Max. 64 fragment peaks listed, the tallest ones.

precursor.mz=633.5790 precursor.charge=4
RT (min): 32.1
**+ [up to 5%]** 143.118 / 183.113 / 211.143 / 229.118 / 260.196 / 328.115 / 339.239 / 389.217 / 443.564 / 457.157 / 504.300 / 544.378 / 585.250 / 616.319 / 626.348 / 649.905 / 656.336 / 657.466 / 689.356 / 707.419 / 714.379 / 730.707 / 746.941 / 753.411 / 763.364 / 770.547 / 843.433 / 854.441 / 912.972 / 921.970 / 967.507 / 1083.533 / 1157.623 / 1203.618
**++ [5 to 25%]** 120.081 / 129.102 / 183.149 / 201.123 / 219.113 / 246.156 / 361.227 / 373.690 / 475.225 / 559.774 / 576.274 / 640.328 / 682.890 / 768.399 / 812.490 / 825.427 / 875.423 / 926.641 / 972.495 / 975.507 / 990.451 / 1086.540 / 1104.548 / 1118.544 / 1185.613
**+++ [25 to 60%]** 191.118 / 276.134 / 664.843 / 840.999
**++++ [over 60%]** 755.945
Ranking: {"EVLMRVDFNVPLKDGEITNDAR": "99%"}
Chemical formula: C109H179N31O36S
Monoisotopic mass: 2530.2850 Da
Precursor mass error: +0.8 ppm
From protein: Phosphoglycerate kinase (pgk, B2UKW8)
Location: 15-36
Observed mass: 2530.287 Da
Order taken from the database: E1-V2, M4-D7, F8-N9, G15-E16, N19-D20, A21-R22
Fragment annotation: 120.081 immonium F, 183.149 int(PL-CO), 201.123 a2+, 211.143 int(PL), 229.118 b2+, 246.156 y2+, 339.239 int(PLK), 443.564 y12+++, 475.225 y4+, 559.774 y10++, 576.274 y5+, 616.319 y11++, 640.328 int(PLKDGE), 656.336 y12-NH3++, 664.843 y12++, 689.356 y6+, 714.379 y13++, 730.707 y19+++, 768.399 y20+++, 825.427 b7-H2O+, 843.433 b7+, 875.423 y8+, 912.972 b16-H2O++, 921.970 b16++, 972.495 b8-H2O+, 990.451 y9+, 1086.540 b9-H2O+, 1104.548 b9+, 1118.544 y10+, 1185.613 b10-H2O+, 1203.618 b10+

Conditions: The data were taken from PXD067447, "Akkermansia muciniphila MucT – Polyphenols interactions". The sample was prepared from Akkermansia muciniphila ATCC BAA-835. Sample details: strain: MucT (ATCC BAA-835); material: cells; medium: basal medium; treatment: vehicle control; time: 12 h. Proteins were digested with trypsin. Peptides were fragmented with HCD and the spectra were recorded on Orbitrap Exploris 480.